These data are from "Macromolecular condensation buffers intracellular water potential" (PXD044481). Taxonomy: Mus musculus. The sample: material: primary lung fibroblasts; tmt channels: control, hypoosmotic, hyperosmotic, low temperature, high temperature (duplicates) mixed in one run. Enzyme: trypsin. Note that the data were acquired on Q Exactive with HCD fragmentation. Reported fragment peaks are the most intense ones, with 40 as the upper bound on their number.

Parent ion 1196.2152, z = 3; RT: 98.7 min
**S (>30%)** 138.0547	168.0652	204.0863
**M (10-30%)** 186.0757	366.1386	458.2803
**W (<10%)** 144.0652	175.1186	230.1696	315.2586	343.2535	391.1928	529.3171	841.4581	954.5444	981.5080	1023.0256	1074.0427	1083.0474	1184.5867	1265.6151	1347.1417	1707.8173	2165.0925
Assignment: [TMT6plex]-LDAPTNLQFVNETDR, glycosylated (about 1623 Da of glycan, composition uncertain), taking the precursor as the M+2 isotope peak
How sure: strong
Precursor neutral mass: 3585.624 Da
What each peak is:
mz,ion
175.1186,y1
391.1928,y3
343.2535,b1
458.2803,b2
529.3171,b3
841.4581,b6
954.5444,b7
315.2586,a1
138.0547,HexNAc fragment oxonium
144.0652,HexNAc fragment oxonium
168.0652,HexNAc-2H2O oxonium
186.0757,HexNAc-H2O oxonium
204.0863,HexNAc oxonium
366.1386,HexHexNAc oxonium
981.5080,Y0²⁺
1083.0474,Y1²⁺
1184.5867,Y2²⁺
1265.6151,Y3²⁺
2165.0925,Y1
230.1696,tag ion